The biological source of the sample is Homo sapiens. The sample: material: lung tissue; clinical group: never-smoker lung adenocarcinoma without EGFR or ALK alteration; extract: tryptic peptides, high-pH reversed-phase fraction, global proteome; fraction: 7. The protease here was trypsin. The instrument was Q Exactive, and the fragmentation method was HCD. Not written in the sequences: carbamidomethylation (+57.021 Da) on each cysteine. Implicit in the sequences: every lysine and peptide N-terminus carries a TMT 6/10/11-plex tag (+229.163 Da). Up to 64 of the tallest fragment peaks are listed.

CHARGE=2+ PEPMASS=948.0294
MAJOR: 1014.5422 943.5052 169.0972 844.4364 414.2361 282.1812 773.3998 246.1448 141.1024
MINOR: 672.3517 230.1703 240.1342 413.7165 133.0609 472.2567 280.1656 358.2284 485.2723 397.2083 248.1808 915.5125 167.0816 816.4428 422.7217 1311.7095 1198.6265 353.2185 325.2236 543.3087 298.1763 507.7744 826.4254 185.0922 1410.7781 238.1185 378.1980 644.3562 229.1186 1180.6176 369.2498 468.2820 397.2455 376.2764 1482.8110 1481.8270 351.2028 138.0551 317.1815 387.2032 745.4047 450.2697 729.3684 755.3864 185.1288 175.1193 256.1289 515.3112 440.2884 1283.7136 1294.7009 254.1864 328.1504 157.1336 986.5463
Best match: QGQETAVAPSLVAPALN
Reliability: confident
Mods: only the fixed ones
Elemental formula: C80[13C]4H140N21[15N]O27
Calculated mass: 1894.0363 Da
Mass error: +4.2 ppm
Matched intensity: 86%
Bond coverage: 14 of 16
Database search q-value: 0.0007
Residues the ladder does not order: G2-Q3, P9-S10
Labelled peaks: 133.0609 is y1+; 141.1024 is internal AP-CO; 157.1336 is internal AL-CO; 167.0816 is internal PS-H2O; 169.0972 is internal AP; 185.0922 is internal PS; 185.1288 is internal AL; 229.1186 is y2-NH3+; 230.1703 is cleaved tag; 238.1185 is internal APS-H2O; 240.1342 is internal APA; 246.1448 is y2+; 256.1289 is internal APS; 280.1656 is internal PSL-H2O; 282.1812 is internal PAL; 298.1763 is internal PSL; 317.1815 is y3+; 353.2185 is internal APAL; 358.2284 is b1+; 397.2083 is y4-NH3+; 397.2455 is internal PSLV; 414.2361 is y4+; 468.2820 is internal PSLVA; 485.2723 is y5+; 515.3112 is a3+; 543.3087 is b3+; 644.3562 is a4+; 672.3517 is b4+; 745.4047 is a5+; 755.3864 is b5-H2O+; 773.3998 is b5+; 816.4428 is a6+; 826.4254 is b6-H2O+; 844.4364 is b6+; 915.5125 is a7+; 943.5052 is b7+; 986.5463 is a8+; 1014.5422 is b8+; 1180.6176 is b10-H2O+; 1198.6265 is b10+; 1283.7136 is a11+; 1311.7095 is b11+; 1410.7781 is b12+; 1481.8270 is b13+